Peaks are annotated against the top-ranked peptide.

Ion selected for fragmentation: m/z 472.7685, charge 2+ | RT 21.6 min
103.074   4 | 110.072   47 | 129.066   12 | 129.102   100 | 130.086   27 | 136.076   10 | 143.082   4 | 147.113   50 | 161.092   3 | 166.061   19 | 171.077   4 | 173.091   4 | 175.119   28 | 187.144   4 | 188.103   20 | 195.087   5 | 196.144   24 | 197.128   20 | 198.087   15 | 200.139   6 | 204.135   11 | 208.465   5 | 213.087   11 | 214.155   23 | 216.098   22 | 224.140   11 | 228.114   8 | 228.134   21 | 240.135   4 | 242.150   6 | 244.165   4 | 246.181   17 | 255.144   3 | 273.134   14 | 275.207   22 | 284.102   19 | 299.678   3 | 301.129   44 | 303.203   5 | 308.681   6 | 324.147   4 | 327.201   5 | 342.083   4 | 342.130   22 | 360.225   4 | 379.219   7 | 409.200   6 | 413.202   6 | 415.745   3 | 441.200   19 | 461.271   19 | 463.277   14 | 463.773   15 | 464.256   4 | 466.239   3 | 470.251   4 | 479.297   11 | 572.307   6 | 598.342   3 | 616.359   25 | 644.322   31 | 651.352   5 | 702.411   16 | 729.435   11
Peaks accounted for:
* 147.11 = y1
* 275.21 = y2
* 479.30 = y4
* 616.36 = y5
* 308.68 = y5²⁺
* 729.44 = y6
* 415.75 = y7²⁺
* 216.10 = b2
* 466.24 = b4
* 129.10 = y1-H2O
* 130.09 = y1-NH3
* 198.09 = b2-H2O
* 188.10 = a2
* 464.26 = p-NH3²⁺
* 470.25 = HGFK internal
* 110.07 = imm. H
Best hit: NTIHGFKK
Reliability: 99%
Cleavages seen: 6 of 7 | Protein's organism: Homo sapiens | Precursor neutral mass: 943.522 Da | Order not fixed by the main ion series: G5-F6

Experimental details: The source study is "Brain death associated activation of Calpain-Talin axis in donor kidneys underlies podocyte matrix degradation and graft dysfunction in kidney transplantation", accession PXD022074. Species of origin: Homo sapiens. The digest was prepared with trypsin. Acquired on Q Exactive HF.